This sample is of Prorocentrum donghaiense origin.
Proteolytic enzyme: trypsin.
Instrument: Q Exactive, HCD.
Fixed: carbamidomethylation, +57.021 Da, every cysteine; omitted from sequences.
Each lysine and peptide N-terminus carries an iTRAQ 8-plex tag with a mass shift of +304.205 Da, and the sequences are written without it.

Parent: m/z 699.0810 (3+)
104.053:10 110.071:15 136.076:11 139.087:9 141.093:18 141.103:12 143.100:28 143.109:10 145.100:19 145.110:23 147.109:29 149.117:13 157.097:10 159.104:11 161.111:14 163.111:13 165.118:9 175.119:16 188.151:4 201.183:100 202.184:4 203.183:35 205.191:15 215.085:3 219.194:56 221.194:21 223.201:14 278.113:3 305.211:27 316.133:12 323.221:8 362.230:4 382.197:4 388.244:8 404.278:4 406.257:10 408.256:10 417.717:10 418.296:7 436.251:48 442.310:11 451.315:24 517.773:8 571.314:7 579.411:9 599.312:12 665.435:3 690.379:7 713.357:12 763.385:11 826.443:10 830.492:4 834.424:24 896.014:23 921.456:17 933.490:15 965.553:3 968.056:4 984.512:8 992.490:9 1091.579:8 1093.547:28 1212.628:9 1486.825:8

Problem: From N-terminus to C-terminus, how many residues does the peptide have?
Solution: 11 residues.

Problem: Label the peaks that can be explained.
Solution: imm(M) 104.05, imm(Y) 136.08, cleaved tag 305.21, a(1) 408.26, b(1) 436.25, y(2)²⁺ 442.31, y(1) 451.32, a(2) 571.31, b(2) 599.31, b(4) 713.36, b(5) 826.44, y(10)²⁺ 830.49, b(7) 984.51, b(9) 1212.63

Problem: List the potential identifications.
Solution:
* MYGGLTGLDKK: secure, 99%

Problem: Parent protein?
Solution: phosphoglycerate mutase (2,3-diphosphoglycerate-dependent) (PCOR1329_LOCUS19983, A0ABN9REB1, Prorocentrum cordatum), residues 52 to 62.

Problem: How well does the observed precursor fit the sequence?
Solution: Error in ppm: -3.0 (calculated m/z 699.0831).

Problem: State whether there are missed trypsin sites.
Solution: missed=1; after K10.